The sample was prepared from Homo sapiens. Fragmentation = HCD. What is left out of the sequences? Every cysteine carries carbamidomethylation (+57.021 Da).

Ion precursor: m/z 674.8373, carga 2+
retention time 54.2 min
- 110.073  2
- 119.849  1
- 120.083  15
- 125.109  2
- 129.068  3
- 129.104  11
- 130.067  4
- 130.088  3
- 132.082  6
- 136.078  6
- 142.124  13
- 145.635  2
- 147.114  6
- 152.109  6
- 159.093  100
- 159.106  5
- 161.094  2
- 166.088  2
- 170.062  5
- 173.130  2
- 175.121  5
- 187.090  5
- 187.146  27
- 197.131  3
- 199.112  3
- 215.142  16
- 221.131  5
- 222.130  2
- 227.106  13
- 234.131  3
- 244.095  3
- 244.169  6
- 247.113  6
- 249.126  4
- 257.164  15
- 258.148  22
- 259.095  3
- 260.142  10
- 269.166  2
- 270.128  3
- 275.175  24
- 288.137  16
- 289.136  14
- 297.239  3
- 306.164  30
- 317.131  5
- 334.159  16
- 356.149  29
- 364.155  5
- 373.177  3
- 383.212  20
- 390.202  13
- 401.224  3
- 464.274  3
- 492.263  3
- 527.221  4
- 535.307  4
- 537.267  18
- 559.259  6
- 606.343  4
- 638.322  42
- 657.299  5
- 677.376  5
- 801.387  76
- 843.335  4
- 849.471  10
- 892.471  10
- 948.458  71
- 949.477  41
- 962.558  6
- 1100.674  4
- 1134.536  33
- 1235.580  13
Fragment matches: F immonium at 120.083; y1-H2O+ at 129.104; y1-NH3+ at 130.088; Y immonium at 136.078; y1+ at 147.114; W immonium at 159.093; a2+ at 187.146; b2-H2O+ at 197.131; b2+ at 215.142; int(TF-CO) at 221.131; int(DQ) at 244.095; int(TF) at 249.126; y2-H2O+ at 257.164; y2-NH3+ at 258.148; int(TW-CO) at 260.142; int(TW-H2O) at 270.128; y2+ at 275.175; int(TW) at 288.137; int(WF-CO) at 306.164; int(WF) at 334.159; int(TFD) at 364.155; y3-NH3+ at 373.177; b3-H2O+ at 383.212; y3+ at 390.202; b3+ at 401.224; int(YTFD) at 527.221; y4+ at 537.267; y8-NH3++ at 559.259; y5+ at 638.322; y6+ at 801.387; y7+ at 948.458; y8+ at 1134.536; y9+ at 1235.580
Top candidate: LTWFYTFDQK 99%
Modifications: none; Molecular formula: C67H89N13O17; Explained intensity: 72%; Backbone bonds with an ion: 9 of 9; Source protein: CD48 antigen (CD48, P09326); Species: Homo sapiens; Observed mass: 1347.660 Da; Order not fixed by the main ion series: none